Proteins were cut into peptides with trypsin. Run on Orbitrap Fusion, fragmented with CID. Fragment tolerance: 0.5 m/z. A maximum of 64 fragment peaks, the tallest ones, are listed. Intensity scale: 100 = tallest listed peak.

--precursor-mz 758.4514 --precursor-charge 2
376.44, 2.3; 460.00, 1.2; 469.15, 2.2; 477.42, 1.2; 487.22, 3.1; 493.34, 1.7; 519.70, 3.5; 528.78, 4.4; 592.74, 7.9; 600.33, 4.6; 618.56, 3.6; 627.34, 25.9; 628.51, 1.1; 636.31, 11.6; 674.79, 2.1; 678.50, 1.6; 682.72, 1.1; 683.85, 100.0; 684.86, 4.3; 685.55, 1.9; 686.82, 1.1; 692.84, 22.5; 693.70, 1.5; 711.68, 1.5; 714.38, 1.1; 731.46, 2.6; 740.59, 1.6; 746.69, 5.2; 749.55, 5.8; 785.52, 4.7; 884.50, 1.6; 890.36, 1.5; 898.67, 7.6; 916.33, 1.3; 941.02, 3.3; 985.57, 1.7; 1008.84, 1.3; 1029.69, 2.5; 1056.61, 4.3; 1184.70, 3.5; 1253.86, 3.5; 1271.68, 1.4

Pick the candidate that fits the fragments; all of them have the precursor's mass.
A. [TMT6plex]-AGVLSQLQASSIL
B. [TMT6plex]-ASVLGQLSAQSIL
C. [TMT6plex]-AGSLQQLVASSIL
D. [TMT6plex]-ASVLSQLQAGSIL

B - [TMT6plex]-ASVLGQLSAQSIL. Count the b and y ions that match: 6 for A, 13 for B, 3 for C and 8 for D.

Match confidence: 0.99
Fragment annotation:
y6 618.56
y7 731.46
y10 1029.69
b3 487.22
b6 785.52
b9 1056.61
b10 1184.70
b3-H2O 469.15
b11-H2O 1253.86
precursor-H2O(2+) 749.55